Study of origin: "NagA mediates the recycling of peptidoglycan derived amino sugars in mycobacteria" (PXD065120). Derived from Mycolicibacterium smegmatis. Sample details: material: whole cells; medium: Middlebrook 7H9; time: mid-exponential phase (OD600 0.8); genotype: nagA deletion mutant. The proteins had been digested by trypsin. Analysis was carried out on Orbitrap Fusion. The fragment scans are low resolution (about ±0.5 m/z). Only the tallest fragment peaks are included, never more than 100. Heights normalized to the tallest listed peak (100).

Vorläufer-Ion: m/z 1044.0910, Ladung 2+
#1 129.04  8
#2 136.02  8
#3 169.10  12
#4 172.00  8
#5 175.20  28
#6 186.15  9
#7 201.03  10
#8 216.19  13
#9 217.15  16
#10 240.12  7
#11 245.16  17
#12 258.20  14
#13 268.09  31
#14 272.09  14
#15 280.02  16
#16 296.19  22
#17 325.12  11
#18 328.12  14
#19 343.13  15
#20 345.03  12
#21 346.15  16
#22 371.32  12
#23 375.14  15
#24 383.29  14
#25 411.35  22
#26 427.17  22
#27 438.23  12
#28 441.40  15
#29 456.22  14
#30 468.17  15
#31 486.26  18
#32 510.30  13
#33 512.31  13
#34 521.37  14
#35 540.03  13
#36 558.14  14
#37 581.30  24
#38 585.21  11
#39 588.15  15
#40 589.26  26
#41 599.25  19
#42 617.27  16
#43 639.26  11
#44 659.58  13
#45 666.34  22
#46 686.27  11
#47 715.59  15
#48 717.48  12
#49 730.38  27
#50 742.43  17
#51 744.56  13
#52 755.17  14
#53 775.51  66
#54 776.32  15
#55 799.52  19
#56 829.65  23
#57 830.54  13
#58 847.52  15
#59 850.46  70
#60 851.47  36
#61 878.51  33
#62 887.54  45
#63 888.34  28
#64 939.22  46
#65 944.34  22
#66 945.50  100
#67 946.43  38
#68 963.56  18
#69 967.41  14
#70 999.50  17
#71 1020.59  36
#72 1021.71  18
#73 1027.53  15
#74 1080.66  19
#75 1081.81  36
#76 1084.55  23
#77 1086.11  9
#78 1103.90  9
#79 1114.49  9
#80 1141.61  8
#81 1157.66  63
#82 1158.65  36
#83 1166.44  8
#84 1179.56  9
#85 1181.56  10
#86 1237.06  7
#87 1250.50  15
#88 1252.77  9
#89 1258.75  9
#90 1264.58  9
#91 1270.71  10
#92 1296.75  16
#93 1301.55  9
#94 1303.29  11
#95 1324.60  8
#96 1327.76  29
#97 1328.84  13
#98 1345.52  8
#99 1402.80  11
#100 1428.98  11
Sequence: LSIPFTTGLLVGIGETLAER - confident
Mods: none
Chemical formula: C95H159N23O29
Monoisotopic mass: 2086.1674 Da
Intensity explained: 35%
Bond coverage: 13 of 19
Peak annotations: {"y1": 175.20, "b2": 201.03, "b3-H2O": 296.19, "y3": 375.14, "a4": 383.29, "b4": 411.35, "b5": 558.14, "y5": 589.26, "b6": 659.58, "b7-H2O": 742.43, "y7": 775.51, "y7 isotope": 776.32, "b8-H2O": 799.52, "y17 2+": 887.54, "y18 2+": 944.34, "y9": 945.50, "y9 isotope": 946.43, "y10-NH3": 1027.53, "y11": 1157.66, "y11 isotope": 1158.65, "y12-H2O": 1252.77, "y12": 1270.71, "y13": 1327.76, "y13 isotope": 1328.84, "y14": 1428.98}